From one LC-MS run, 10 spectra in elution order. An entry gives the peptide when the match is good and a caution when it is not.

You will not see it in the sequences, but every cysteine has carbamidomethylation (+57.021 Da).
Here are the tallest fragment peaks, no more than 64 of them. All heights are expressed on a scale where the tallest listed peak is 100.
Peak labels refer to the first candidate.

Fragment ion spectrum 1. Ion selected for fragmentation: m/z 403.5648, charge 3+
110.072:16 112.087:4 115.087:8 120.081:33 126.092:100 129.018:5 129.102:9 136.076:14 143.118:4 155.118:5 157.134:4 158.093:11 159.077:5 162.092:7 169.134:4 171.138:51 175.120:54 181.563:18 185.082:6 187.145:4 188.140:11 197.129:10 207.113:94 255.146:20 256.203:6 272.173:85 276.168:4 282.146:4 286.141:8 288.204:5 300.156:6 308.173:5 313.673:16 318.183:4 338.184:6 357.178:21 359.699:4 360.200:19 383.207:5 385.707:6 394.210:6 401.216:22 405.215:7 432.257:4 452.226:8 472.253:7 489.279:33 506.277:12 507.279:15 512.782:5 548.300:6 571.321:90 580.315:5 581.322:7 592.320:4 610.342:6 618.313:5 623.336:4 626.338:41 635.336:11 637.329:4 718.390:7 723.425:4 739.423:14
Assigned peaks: y1 +R 175.120, y3 +SK[Acetyl] 432.257, y4 +G 489.279, y5 +H 626.338, y5 2+ 313.673, y6 +I 739.423, y8 2+ +DK[Acetyl] 512.782, y9 2+ +A 548.300, b3 +IAD 300.156, y1-NH3 158.093, y4-NH3 472.253, b3-H2O 282.146, a2 157.134, int. IHG 308.173, int. ADK[Acetyl] 357.178, int. HGSK[Acetyl] 452.226, imm. H 110.072, imm. R-NH3 112.087, imm. K(ac)-NH3 126.092, imm. K(ac) 143.118
Candidate sequences:
* IADK[Acetyl]IHGSK[Acetyl]R (probable, 90%)
Calculated monoisotopic mass: 1207.6673 Da
Explained intensity: 35%
Cleavages seen: 8 of 9
Order taken from the database: S8-K9

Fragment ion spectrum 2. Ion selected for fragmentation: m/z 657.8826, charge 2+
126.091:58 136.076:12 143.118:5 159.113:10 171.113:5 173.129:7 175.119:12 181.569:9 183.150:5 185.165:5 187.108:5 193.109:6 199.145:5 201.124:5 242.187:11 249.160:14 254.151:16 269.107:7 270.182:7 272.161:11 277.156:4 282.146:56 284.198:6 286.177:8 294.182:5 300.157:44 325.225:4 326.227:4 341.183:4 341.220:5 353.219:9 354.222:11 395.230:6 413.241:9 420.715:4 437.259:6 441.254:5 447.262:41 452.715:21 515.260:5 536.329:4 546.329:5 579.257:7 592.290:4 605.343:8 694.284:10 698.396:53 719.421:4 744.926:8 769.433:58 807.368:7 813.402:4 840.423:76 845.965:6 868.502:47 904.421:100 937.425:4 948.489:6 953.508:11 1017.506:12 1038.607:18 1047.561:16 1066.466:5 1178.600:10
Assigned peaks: y1 +R 175.119, y5 698.396, y6 +A 769.433, y7 +V 868.502, y8 +K[Acetyl] 1038.607, b2 +YL 277.156, b3 +K[Acetyl] 447.262, b4 +V 546.329, b8-NH3 953.508, a2 249.160, int. K[Acetyl]VA 341.220, imm. K(ac)-NH3 126.091, imm. Y 136.076, imm. K(ac) 143.118
Candidate sequences:
* YLK[Acetyl]VAPQQK[Acetyl]R (probable, 90%)
Calculated monoisotopic mass: 1313.7456 Da
Explained intensity: 36%
Cleavages seen: 5 of 9
Order taken from the database: Y1-L2, P6-K9

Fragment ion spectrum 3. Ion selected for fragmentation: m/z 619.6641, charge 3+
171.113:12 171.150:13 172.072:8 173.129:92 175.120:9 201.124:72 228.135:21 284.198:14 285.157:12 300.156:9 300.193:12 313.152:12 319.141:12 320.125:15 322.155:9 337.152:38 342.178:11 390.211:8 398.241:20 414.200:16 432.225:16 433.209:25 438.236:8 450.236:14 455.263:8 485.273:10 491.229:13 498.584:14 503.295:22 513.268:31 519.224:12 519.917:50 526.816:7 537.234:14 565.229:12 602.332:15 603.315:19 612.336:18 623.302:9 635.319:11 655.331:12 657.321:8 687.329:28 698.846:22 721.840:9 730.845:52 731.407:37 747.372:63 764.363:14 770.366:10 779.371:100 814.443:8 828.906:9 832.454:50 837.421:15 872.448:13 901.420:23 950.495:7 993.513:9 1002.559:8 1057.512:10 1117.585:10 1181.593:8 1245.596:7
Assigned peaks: y1 +R 175.120, y3 +NT 390.211, y4 +I 503.295, y6 +ID 731.407, y7 +T 832.454, y8 +K[Acetyl] 1002.559, y9 +D 1117.585, b2 +K[Acetyl]E 300.156, b3 +N 414.200, b4 +V 513.268, b5 +V 612.336, y7-H2O 814.443, a4 485.273
Candidate sequences:
* K[Acetyl]ENVVQDK[Acetyl]TIDINTR (probable, 90%)
Calculated monoisotopic mass: 1855.9640 Da
Explained intensity: 19%
Cleavages seen: 11 of 14
Order taken from the database: K1-E2, I10-D11, N13-T14

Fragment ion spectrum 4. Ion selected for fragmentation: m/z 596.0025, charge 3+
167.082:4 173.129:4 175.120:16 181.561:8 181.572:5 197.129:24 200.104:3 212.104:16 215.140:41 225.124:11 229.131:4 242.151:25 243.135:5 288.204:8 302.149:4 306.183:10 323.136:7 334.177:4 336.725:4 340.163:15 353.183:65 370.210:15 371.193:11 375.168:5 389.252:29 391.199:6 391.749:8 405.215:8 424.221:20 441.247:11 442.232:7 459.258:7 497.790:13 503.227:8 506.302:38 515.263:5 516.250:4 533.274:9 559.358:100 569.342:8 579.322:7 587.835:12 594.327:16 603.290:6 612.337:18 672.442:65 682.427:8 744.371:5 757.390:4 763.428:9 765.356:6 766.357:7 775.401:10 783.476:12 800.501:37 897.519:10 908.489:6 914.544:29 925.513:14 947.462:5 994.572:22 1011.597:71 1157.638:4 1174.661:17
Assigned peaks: y1 +R 175.120, y2 +I 288.204, y3 +T 389.252, y4 +K[Acetyl] 559.358, y5 +I 672.442, y5 2+ 336.725, y6 +Q 800.501, y7 +N 914.544, y8 +P 1011.597, y8 2+ 506.302, y9 +Y 1174.661, y9 2+ 587.835, b2 +EI 243.135, b3 +Q 371.193, b4 +A 442.232, b5 +K[Acetyl] 612.337, b6 +Y 775.401, y6-NH3 783.476, y6-H2O 2+ 391.749, y7-NH3 897.519, y8-NH3 994.572, y8-NH3 2+ 497.790, y9-NH3 1157.638, y9-NH3 2+ 579.322, y12-H2O 2+ 763.428, b2-H2O 225.124, b3-H2O 353.183, b4-H2O 424.221, b5-H2O 594.327, b6-H2O 757.390, a2 215.140, int. QA 200.104, int. PN 212.104, int. IQ 242.151, int. K[Acetyl]Y-CO 306.183, int. K[Acetyl]Y 334.177, int. PNQ 340.163, int. QAK[Acetyl] 370.210, int. YPN 375.168, int. AK[Acetyl]Y 405.215, int. YPNQ 503.227, int. QAK[Acetyl]Y 533.274
Candidate sequences:
* EIQAK[Acetyl]YPNQIK[Acetyl]TIR (probable, 90%)
Calculated monoisotopic mass: 1784.9785 Da
Explained intensity: 84%
Cleavages seen: 12 of 13
Order taken from the database: E1-I2

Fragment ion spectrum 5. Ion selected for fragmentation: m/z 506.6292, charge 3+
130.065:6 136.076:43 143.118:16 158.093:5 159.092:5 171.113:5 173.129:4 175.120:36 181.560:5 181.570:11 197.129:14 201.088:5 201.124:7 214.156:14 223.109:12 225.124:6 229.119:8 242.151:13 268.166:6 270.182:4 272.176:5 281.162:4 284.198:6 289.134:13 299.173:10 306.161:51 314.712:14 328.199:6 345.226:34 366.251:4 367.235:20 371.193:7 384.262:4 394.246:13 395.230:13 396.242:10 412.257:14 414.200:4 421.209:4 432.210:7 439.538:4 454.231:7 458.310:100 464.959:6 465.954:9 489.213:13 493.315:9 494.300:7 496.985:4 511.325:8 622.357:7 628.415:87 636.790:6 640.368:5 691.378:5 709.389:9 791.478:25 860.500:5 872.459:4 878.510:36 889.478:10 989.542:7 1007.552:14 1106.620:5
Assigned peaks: y1 +R 175.120, y2 +K[Acetyl] 345.226, y3 +L 458.310, y4 +K[Acetyl] 628.415, y4 2+ 314.712, y5 +Y 791.478, y5 2+ 396.242, y6 +S 878.510, y7 +E 1007.552, y8 +V 1106.620, b2 +QL 242.151, b3 +G 299.173, b4 +I 412.257, b5 +V 511.325, b6 +E 640.368, y1-NH3 158.093, y2-NH3 328.199, y6-H2O 860.500, y7-H2O 989.542, b2-NH3 225.124, b3-H2O 281.162, b4-H2O 394.246, b4-NH3 395.230, b5-H2O 493.315, b5-NH3 494.300, b6-H2O 622.357, b7-H2O 709.389, b8-H2O 872.459, a2 214.156, a4 384.262, int. LG 171.113, int. VE-CO 201.124, int. VE 229.119, int. GIV 270.182, int. K[Acetyl]L 284.198, int. SYK[Acetyl] 421.209, imm. Y 136.076, imm. K(ac) 143.118
Candidate sequences:
* QLGIVESYK[Acetyl]LK[Acetyl]R (probable, 90%)
Calculated monoisotopic mass: 1516.8613 Da
Explained intensity: 72%
Cleavages seen: 10 of 11
Order taken from the database: Q1-L2

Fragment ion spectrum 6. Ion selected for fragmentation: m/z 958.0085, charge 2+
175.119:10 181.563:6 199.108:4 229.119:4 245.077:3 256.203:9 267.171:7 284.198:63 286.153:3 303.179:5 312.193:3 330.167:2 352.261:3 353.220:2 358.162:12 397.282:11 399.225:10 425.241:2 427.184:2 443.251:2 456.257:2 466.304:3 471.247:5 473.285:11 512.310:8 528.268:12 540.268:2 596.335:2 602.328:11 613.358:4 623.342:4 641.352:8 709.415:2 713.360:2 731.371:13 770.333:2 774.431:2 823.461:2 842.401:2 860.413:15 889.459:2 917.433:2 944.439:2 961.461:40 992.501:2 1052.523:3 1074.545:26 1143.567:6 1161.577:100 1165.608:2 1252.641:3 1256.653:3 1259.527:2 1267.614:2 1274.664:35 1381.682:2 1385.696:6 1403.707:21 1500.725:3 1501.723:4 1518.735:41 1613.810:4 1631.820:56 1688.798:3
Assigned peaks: y1 +R 175.119, y2 +Q 303.179, y3 +K[Acetyl] 473.285, y4 +E 602.328, y5 +E 731.371, y6 +E 860.413, y7 +T 961.461, y8 +L 1074.545, y9 +S 1161.577, y10 +I 1274.664, y11 +E 1403.707, y12 +D 1518.735, y13 +L 1631.820, b2 +LK[Acetyl] 284.198, b3 +L 397.282, b4 +D 512.310, b5 +E 641.352, y2-NH3 286.153, y3-NH3 456.257, y5-H2O 713.360, y6-H2O 842.401, y7-NH3 944.439, y9-H2O 1143.567, y10-H2O 1256.653, y11-H2O 1385.696, y12-H2O 1500.725, y13-H2O 1613.810, b2-NH3 267.171, b5-H2O 623.342, b7-H2O 823.461, a2 256.203, a5 613.358, int. LD 229.119, int. DE 245.077, int. EIS 330.167, int. LDE 358.162, int. K[Acetyl]LD 399.225, int. EISL 443.251, int. LDEI 471.247, int. K[Acetyl]LDE 528.268, y12-H2O M+1 1501.723
Candidate sequences:
* LK[Acetyl]LDEISLTEEEK[Acetyl]QR (probable, 90%)
Calculated monoisotopic mass: 1913.9946 Da
Explained intensity: 91%
Cleavages seen: 13 of 14
Order taken from the database: L1-K2

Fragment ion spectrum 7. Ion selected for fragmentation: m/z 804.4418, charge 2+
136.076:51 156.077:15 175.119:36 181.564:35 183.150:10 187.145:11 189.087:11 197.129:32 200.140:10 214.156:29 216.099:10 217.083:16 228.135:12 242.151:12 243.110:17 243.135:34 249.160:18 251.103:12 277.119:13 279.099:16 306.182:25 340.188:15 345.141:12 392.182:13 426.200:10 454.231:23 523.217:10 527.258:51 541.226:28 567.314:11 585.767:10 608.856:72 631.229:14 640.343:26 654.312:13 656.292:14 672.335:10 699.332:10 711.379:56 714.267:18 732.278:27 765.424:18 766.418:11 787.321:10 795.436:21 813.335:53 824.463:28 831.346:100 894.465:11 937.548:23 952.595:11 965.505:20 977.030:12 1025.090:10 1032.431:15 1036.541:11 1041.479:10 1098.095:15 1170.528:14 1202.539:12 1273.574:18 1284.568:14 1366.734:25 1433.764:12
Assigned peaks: y1 +H 156.077, y2 +S 243.110, y5 +GGK[Acetyl] 527.258, y6 +I 640.343, y7 +A 711.379, y8 +I 824.463, y9 +L 937.548, y14 1366.734, b2 +QL 242.151, b4-H2O 426.200, b6-NH3 541.226, b7-NH3 654.312, b8-H2O 766.418, a2 214.156, parent-H2O 2+ 795.436, int. GGL 228.135
Candidate sequences:
* QLSDGGLLIAIGGK[Acetyl]SH (confident, 99%)
Calculated monoisotopic mass: 1606.8679 Da
Explained intensity: 28%
Cleavages seen: 8 of 15
Order taken from the database: Q1-L2, S3-L7, G12-K14

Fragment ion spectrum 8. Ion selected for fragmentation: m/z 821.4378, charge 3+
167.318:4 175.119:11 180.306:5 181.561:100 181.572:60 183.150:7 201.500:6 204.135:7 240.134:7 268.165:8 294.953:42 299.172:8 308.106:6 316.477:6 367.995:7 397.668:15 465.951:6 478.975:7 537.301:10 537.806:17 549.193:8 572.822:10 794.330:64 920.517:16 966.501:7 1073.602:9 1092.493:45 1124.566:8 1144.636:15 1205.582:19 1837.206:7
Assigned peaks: none made
Candidate sequences: unidentified

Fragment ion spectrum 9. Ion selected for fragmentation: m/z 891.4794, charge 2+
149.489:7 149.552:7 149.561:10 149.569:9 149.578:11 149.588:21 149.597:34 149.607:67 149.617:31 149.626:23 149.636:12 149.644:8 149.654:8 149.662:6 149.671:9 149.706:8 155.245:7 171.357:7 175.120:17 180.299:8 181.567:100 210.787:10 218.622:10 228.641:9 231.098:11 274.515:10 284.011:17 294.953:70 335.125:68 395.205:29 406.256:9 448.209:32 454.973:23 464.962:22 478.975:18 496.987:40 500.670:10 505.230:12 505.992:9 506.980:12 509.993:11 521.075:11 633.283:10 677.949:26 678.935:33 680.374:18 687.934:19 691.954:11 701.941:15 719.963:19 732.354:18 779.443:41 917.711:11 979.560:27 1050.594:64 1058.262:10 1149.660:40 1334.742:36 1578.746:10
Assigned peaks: y1 +R 175.120, y3 +GY 395.205, y6 +ATI 680.374, y7 +V 779.443, y9 +SI 979.560, y10 +A 1050.594, y11 +V 1149.660, y13 +GQ 1334.742, b2 +[Acetyl]-EY 335.125, b3 +L 448.209, b4 +G 505.230, b5 +Q 633.283, b6 +V 732.354
Candidate sequences:
* [Acetyl]-EYLGQVASIVATIGYR (probable, 90%)
Calculated monoisotopic mass: 1780.9360 Da
Explained intensity: 33%
Cleavages seen: 10 of 15
Order taken from the database: E1-Y2, S8-I9, A11-I13, G14-Y15

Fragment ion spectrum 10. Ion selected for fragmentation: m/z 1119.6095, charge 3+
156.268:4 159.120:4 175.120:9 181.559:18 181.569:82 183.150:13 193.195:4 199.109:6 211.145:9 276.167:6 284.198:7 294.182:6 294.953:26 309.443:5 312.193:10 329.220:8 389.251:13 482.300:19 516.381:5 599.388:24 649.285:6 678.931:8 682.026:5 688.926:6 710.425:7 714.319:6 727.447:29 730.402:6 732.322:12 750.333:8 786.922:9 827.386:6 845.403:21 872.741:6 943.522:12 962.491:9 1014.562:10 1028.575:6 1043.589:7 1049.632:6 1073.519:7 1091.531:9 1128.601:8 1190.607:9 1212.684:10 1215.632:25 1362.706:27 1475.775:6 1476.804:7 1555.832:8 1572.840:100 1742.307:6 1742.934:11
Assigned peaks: y1 +R 175.120, y2 +T 276.167, y3 +L 389.251, y5 +PI 599.388, y6 +Q 727.447, y8 +TD 943.522, y9 +A 1014.562, y10 +N 1128.601, y11 +S 1215.632, y12 +F 1362.706, y13 +I 1475.775, y14 +P 1572.840, y14 2+ 786.922, y15 +K[Acetyl] 1742.934, b5 649.285, b6 +T 750.333, b8 +IV 962.491, b9 +E 1091.531, b10 +V 1190.607, y6-NH3 710.425, y14-NH3 1555.832, b6-H2O 732.322, b7-H2O 845.403, b9-H2O 1073.519, int. LP-CO 183.150, int. PT 199.109, int. LP 211.145, int. LK[Acetyl] 284.198, int. LPT-H2O 294.182, int. LPT 312.193, int. PTLK[Acetyl] 482.300
Candidate sequences:
* TDDFK[Acetyl]TIVEVLPTLK[Acetyl]PIFSNATDQPILTR (probable, 90%)
Calculated monoisotopic mass: 3355.7915 Da
Explained intensity: 65%
Cleavages seen: 18 of 28
Order taken from the database: T1-K5, I7-V8, L11-L14, T22-D23, P25-I26

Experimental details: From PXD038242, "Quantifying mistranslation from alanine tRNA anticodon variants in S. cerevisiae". Sample organism: Saccharomyces cerevisiae. The study measures how much alanine is wrongly incorporated into yeast proteins when cells express one of 57 alanine tRNAs with altered anticodons. Each strain carries a single-copy plasmid with one tRNA variant under doxycycline induction, and the proteome is analysed by LC-MS/MS to detect substitutions of the codon-specified amino acid by alanine. Conditions of this sample: material: cells; medium: medium lacking leucine and uracil. Digestion was done with trypsin. The instrument was Orbitrap Eclipse, and the fragmentation method was HCD.